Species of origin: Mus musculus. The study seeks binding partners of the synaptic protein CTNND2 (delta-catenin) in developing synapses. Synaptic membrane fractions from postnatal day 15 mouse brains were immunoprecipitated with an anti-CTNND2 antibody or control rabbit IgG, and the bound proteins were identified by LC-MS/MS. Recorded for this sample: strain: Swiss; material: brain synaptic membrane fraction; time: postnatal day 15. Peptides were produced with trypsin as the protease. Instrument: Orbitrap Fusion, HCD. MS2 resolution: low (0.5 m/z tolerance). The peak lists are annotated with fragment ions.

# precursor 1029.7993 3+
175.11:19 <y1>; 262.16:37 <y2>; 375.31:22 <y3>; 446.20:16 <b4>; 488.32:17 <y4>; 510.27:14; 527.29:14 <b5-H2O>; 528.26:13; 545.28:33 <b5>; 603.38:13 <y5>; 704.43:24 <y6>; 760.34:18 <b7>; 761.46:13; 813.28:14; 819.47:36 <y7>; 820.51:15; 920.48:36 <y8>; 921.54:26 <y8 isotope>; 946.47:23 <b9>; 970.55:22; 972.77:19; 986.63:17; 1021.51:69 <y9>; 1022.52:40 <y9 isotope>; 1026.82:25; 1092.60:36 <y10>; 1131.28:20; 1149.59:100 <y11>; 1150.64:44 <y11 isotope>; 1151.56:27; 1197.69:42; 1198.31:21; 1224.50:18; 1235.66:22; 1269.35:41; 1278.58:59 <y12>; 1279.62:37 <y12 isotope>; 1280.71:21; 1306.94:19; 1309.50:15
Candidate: TTQDVNTGEGSEFADSGIEGATTDTDLLSR
Chance of being right: 99%
Other contenders: none
Modifications: none
Elemental formula: C125H199N35O56
Calculated monoisotopic mass: 3086.3800 Da
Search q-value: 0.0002
Protein: Rho guanine nucleotide exchange factor TIAM1 (Tiam1, Q60610)
Protein positions: 319-348
Measured neutral mass: 3086.376 Da